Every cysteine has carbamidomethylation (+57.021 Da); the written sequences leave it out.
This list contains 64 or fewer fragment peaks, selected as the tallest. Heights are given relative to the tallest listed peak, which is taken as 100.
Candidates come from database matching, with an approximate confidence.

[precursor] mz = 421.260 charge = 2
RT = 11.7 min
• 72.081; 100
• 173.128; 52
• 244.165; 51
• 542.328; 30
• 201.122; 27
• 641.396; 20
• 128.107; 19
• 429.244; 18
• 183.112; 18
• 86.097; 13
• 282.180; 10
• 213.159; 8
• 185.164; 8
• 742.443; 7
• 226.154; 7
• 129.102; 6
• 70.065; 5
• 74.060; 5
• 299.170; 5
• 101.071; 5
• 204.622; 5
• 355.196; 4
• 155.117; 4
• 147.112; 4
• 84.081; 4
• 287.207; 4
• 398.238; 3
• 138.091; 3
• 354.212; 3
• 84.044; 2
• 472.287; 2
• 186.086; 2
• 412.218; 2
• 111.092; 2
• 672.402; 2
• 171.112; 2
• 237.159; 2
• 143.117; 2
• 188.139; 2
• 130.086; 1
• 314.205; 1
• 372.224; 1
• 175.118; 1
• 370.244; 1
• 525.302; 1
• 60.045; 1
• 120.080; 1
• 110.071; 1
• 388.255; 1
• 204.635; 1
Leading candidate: none found
Precursor neutral mass: 840.505 Da

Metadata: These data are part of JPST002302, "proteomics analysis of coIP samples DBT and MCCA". Organism: Mus musculus. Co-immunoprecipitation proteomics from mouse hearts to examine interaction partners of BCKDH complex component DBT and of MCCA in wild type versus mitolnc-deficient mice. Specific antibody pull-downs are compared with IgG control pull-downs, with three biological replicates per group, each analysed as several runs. The protease here was trypsin. Which instrument and fragmentation? Q Exactive and HCD.